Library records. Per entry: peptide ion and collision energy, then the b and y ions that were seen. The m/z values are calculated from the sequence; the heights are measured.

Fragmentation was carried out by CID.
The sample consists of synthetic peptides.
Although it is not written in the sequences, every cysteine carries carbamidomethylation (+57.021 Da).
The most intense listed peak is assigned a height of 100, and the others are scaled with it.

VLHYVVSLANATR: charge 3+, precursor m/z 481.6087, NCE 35
138.5870 1 y2^2+
174.1055 1 y3^2+
175.1190 3 y1
213.1598 1 b2
231.1270 6 y4^2+
266.6455 13 y5^2+
276.1666 20 y2
306.6788 1 b5^2+
323.1876 17 y6^2+
347.2037 28 y3
350.2187 3 b3
356.2130 14 b6^2+
366.7036 20 y7^2+
399.7291 6 b7^2+
416.2378 5 y8^2+
456.2711 40 b8^2+
461.2467 100 y4
491.7896 46 b9^2+
513.2820 1 b4
532.2838 85 y5
547.3036 1 y10^2+
548.8111 15 b10^2+
584.3297 31 b11^2+
612.3504 12 b5
615.8331 1 y11^2+
634.8535 7 b12^2+
645.3679 9 y6
672.3751 2 y12^2+
711.4188 25 b6
732.3999 14 y7
798.4509 21 b7
831.4683 1 y8
911.5349 9 b8
982.5720 5 b9
1096.6150 1 b10

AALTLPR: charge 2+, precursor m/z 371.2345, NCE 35
143.0815 17 b2
175.1190 1 y1
256.1656 31 b3
272.1717 17 y2
300.1974 100 y5^2+
335.7159 3 y6^2+
357.2133 23 b4
385.2558 31 y3
470.2973 12 b5
486.3035 78 y4
567.3501 1 b6
599.3875 63 y5
670.4246 1 y6

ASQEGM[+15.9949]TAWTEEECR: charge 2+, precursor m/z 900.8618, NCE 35
287.1350 1 b3
335.1496 9 y2
416.1776 5 b4
464.1922 13 y3
473.1991 2 b5
505.2058 1 y7^2+
591.2482 1 y9^2+
593.2348 29 y4
620.2344 4 b6
664.7659 1 y10^2+
693.2767 2 y11^2+
721.2821 6 b7
722.2774 29 y5
757.7980 9 y12^2+
792.3193 17 b8
821.8272 20 y13^2+
823.3251 91 y6
865.3433 2 y14^2+
978.3986 23 b9
1009.4044 100 y7
1079.4463 8 b10
1080.4415 38 y8
1181.4891 32 y9
1208.4888 9 b11
1328.5245 7 y10
1337.5314 7 b12
1385.5460 26 y11
1466.5740 5 b13
1514.5886 9 y12
1626.6046 2 b14
1642.6472 1 y13

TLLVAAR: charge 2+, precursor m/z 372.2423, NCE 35
175.1190 1 y1
215.1390 46 b2
246.1561 2 y2
265.1765 5 y5^2+
317.1932 14 y3
321.7185 1 y6^2+
328.2231 17 b3
416.2616 28 y4
427.2915 8 b4
498.3286 1 b5
529.3456 100 y5
569.3657 1 b6
642.4297 1 y6

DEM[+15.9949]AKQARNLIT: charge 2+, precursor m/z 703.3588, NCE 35
233.1496 1 y2
245.0768 3 b2
344.2110 1 y6^2+
346.2336 1 y3
360.1551 1 b6^2+
392.1122 14 b3
408.2403 1 y7^2+
460.2766 1 y4
463.1493 8 b4
472.2878 2 y8^2+
473.7242 3 b8^2+
507.8064 4 y9^2+
530.7457 10 b9^2+
581.3240 17 y10^2+
587.2877 38 b10^2+
591.2443 7 b5
616.3777 8 y5
643.8297 100 b11^2+
645.8453 26 y11^2+
687.4148 15 y6
719.3029 5 b6
790.3400 4 b7
815.4734 26 y7
943.5684 9 y8
946.4411 9 b8
1014.6055 7 y9
1060.4840 2 b9
1161.6409 1 y10
1173.5681 2 b10
1286.6521 1 b11

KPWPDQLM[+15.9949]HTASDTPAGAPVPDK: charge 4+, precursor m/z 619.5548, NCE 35
180.0999 1 y3^2+
226.1550 6 b2
255.1472 2 b4^2+
262.1397 5 y2
278.1605 15 y5^2+
342.1898 5 y7^2+
359.1925 23 y3
383.8552 2 b9^3+
412.2343 3 b3
426.2347 63 y9^2+
433.2320 5 b7^2+
441.2168 4 b11^3+
458.2609 10 y4
470.2274 8 b12^3+
488.5757 23 y15^3+
508.5698 8 b13^3+
509.2871 8 b4
534.2720 12 y11^2+
537.5875 7 y16^3+
542.2523 34 b14^3+
555.3137 97 y5
574.6033 31 b15^3+
575.2791 21 b9^2+
575.2822 21 y17^3+
577.7880 13 y12^2+
598.2823 37 b16^3+
613.3066 10 y13^2+
617.2894 1 b17^3+
624.3140 1 b5
625.8030 2 b10^2+
626.3508 14 y6
656.3107 6 y19^3+
661.3215 6 b11^2+
663.8304 5 y14^2+
673.3194 10 b19^3+
683.3723 44 y7
688.6616 1 y20^3+
704.8375 5 b12^2+
706.3422 17 b20^3+
732.3599 4 y15^2+
738.6931 5 b21^3+
750.6880 4 y21^3+
752.3726 10 b6
754.4094 17 y8
762.3510 18 b13^2+
812.8749 100 b14^2+
851.4622 7 y9
861.4012 2 b15^2+
862.4196 3 y17^2+
865.4567 3 b7
896.9198 16 b16^2+
926.4489 11 y18^2+
952.5098 4 y10
1009.4755 1 b19^2+
1012.4921 1 b8
1032.4888 1 y20^2+
1067.5367 1 y11
1107.5360 1 b21^2+
1125.5284 1 y21^2+
1165.0496 1 b22^2+

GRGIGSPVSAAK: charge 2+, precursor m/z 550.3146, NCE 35
214.1299 9 b2
218.1499 17 y2
271.1513 1 b3
289.1870 14 y3
313.1745 8 b7^2+
330.1898 2 y7^2+
362.7086 6 b8^2+
376.2191 29 y4
384.2354 7 b4
406.2247 18 b9^2+
415.2425 3 y9^2+
441.7432 17 b10^2+
443.7533 1 y10^2+
475.2875 4 y5
477.2618 12 b11^2+
521.8038 11 y11^2+
528.2889 52 b6
572.3402 23 y6
659.3723 8 y7
716.3937 18 y8
724.4100 50 b8
811.4421 21 b9
829.4778 5 y9
882.4792 63 b10
886.4993 29 y10
953.5163 100 b11

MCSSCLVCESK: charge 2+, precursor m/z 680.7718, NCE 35
234.1448 5 y2
292.0784 19 b2
363.1874 6 y3
379.1104 7 b3
448.2042 6 y7^2+
466.1425 2 b4
523.2181 69 y4
535.2363 1 y9^2+
615.2516 28 y10^2+
622.2865 23 y5
626.1731 14 b5
735.3705 12 y6
739.2572 5 b6
838.3256 23 b7
895.4012 15 y7
982.4332 29 y8
998.3563 6 b8
1069.4652 100 y9
1127.3988 11 b9
1214.4309 5 b10
1229.4958 5 y10

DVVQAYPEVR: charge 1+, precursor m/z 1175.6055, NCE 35
403.2299 1 y3
442.2296 1 b4
500.2827 6 y4
513.2667 4 b5
663.3461 4 y5
676.3301 2 b6
734.3832 5 y6
773.3828 1 b7
862.4418 3 y7
902.4254 1 b8
961.5101 4 y8
1001.4938 1 b9
1060.5786 100 y9

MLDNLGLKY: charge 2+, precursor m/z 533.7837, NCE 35
182.0812 26 y1
245.1318 24 b2
297.1865 1 y5^2+
310.1761 39 y2
354.2080 1 y6^2+
360.1588 9 b3
423.2602 6 y3
443.2468 14 b8^2+
468.2635 4 y8^2+
474.2017 5 b4
480.2816 31 y4
587.2858 19 b5
593.3657 7 y5
644.3073 5 b6
707.4086 11 y6
757.3913 41 b7
822.4356 100 y7
885.4863 54 b8
935.5197 21 y8

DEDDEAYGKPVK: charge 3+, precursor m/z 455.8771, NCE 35
147.1128 1 y1
172.1206 1 y3^2+
236.1681 1 y4^2+
245.0768 15 b2
246.1812 2 y2
264.6788 1 y5^2+
343.2340 2 y3
346.2105 2 y6^2+
360.1038 2 b3
381.7291 4 y7^2+
446.2504 6 y8^2+
471.3289 1 y4
475.1307 1 b4
503.7638 9 y9^2+
528.3504 1 y5
561.2773 100 y10^2+
604.1733 1 b5
610.2593 1 b11^2+
625.7986 2 y11^2+
675.2104 1 b6
691.4138 1 y6
762.4509 1 y7
838.2737 1 b7
895.2952 1 b8
1023.3901 1 b9